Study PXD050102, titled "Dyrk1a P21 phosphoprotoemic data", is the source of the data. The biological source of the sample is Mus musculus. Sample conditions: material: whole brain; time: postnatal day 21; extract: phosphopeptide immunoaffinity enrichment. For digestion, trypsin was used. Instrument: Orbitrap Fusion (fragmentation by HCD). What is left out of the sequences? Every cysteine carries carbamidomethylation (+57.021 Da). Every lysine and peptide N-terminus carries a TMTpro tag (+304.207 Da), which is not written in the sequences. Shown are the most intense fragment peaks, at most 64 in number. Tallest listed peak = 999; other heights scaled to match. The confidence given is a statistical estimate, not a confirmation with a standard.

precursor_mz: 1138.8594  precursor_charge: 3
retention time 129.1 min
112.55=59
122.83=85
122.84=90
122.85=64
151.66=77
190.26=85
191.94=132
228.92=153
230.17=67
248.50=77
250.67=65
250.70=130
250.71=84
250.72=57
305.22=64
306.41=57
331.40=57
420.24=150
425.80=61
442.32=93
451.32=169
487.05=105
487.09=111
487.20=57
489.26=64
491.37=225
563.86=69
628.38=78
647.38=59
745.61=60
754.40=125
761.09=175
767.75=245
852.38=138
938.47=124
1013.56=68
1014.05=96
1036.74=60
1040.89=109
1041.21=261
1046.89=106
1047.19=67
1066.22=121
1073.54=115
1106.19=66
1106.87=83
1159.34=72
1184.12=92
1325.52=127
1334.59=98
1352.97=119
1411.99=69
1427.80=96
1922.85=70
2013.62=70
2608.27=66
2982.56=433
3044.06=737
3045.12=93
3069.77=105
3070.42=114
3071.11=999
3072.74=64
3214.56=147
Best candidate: DS[Phospho]LT[Phospho]S[Phospho]PEDELGAEVGDEAGDKK (confidence 90%)
Molecular formula: C116[13C]21H226N27[15N]6O60P3 | Mass error: +5.2 ppm | Matched intensity: 13% | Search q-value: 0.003 | Source protein: Protein FAM171A2 (Fam171a2, A2A699) | Species: Mus musculus | Precursor neutral mass: 3413.556 Da
Labelled peaks: 305.22 cleaved tag, 420.24 b1, 442.32 y2 2+, 451.32 y1, 489.26 b2-H3PO4, 563.86 y5 2+, 628.38 y6 2+, 1013.56 y14 2+, 1014.05 y14 2+ 13C, 1106.19 prec-H3PO4 3+, 1184.12 y17 2+, 1427.80 y8